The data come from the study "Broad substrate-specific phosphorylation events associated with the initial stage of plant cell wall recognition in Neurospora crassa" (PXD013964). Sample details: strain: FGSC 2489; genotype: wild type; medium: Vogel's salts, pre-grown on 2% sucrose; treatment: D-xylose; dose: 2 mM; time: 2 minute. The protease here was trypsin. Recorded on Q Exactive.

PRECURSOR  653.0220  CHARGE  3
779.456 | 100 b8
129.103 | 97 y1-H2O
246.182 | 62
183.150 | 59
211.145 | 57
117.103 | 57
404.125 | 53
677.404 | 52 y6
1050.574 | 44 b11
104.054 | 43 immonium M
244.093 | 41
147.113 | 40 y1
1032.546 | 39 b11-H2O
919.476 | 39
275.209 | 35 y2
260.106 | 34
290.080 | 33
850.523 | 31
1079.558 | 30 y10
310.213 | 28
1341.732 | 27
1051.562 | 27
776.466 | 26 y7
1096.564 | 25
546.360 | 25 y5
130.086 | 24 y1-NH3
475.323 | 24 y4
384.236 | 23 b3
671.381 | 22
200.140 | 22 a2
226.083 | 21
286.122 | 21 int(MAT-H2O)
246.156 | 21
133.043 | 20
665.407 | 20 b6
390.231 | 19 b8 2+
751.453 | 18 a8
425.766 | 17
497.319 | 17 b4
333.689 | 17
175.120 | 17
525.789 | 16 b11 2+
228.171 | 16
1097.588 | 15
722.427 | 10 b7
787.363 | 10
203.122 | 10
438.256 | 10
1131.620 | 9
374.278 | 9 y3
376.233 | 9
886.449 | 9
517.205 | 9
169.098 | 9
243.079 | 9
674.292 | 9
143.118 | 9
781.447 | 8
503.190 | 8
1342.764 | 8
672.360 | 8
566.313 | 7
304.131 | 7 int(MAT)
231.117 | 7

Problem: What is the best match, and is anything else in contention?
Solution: LNRLPAGGVGDMVMATVKK 90%

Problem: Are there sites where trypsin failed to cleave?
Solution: 2 in total, after R3 and K18.